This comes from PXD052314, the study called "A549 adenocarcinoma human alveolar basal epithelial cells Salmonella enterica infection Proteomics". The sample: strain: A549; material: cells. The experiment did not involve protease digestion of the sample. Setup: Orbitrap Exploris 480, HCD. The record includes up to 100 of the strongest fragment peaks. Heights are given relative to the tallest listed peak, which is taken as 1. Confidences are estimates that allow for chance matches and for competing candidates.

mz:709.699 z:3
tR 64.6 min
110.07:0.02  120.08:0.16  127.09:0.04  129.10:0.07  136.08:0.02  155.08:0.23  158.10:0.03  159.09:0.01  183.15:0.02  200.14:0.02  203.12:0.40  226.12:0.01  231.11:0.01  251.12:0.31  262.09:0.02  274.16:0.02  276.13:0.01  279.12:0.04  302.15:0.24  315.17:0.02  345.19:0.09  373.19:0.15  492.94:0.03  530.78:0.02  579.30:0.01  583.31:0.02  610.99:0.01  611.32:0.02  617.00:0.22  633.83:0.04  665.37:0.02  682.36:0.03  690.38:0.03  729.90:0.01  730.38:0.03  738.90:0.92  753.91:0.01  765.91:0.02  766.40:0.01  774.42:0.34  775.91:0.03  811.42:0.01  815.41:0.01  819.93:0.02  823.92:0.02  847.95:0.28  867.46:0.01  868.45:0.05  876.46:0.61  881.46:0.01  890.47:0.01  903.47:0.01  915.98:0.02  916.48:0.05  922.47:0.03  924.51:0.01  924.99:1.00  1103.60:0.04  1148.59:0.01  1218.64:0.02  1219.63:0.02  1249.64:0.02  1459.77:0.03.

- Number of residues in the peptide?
  19 residues.

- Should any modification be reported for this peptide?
  No modifications to list.

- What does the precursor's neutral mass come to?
  The calculation (m/z − 1.00728) × 3 returns 2126.075 Da.

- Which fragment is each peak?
  924.99: y17^2 | 738.90: y13^2 | 876.46: y16^2 | 774.42: y14^2 | 251.12: a2 | 847.95: y15^2 | 302.15: internal PGF | 155.08: internal PG | 617.00: y17^3 | 120.08: immonium F | 373.19: internal PGFA | 916.48: y17-NH3^2 | 279.12: b2 | 633.83: y11^2 | 127.09: internal PG-CO | 730.38: y13-NH3^2 | 690.38: y12^2 | 922.47: y8 | 1459.77: y13-NH3 | 136.08: immonium Y | 765.91: y14-NH3^2 | 583.31: y10^2 | 915.98: y17-H2O^2 | 1249.64: y11-NH3 | 530.78: y9-H2O^2 | 276.13: internal GFA | 1148.59: y10-NH3 | 867.46: y16-H2O^2 | 729.90: y13-H2O^2

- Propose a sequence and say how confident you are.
  FMPGFAPLTSRGSQQYRAL, very strong, 99%